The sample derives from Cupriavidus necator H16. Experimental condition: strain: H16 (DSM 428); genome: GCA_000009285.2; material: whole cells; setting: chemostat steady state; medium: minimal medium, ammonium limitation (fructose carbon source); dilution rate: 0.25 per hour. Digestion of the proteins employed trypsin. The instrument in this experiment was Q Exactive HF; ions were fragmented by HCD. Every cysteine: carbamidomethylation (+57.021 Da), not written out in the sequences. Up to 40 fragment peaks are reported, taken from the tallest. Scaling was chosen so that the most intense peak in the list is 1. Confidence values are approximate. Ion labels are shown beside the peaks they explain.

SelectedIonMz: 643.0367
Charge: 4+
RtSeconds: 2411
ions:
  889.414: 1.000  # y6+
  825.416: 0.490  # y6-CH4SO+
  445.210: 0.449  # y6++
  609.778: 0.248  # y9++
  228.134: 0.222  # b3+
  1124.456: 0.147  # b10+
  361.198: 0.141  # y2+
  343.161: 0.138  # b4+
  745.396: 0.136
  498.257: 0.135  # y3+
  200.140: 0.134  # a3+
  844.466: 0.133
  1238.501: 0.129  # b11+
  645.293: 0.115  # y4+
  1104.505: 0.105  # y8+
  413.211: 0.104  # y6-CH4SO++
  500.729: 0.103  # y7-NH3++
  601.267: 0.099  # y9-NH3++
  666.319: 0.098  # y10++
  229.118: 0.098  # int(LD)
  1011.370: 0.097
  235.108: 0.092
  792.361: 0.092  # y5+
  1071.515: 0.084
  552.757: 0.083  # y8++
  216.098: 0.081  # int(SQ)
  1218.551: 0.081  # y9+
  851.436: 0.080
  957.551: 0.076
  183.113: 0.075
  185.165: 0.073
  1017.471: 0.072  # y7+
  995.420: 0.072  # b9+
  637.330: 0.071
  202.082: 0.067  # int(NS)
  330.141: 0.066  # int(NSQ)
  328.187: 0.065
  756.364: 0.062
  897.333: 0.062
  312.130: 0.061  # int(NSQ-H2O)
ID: GGLDFM(+15.99)KDDENINSQPFM(+15.99)HWR, near certain
PTMs: oxidation on M6 and oxidation on M18
Formula: C111H161N31O36S2
Calculated monoisotopic mass: 2568.1162 Da
Precursor mass error: +0.6 ppm
Matched intensity: 81%
Cleavages seen: 13 of 20
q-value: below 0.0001
Neutral mass: 2568.118 Da
Order not shown by the fragments: G1-L3, F5-D9, W20-R21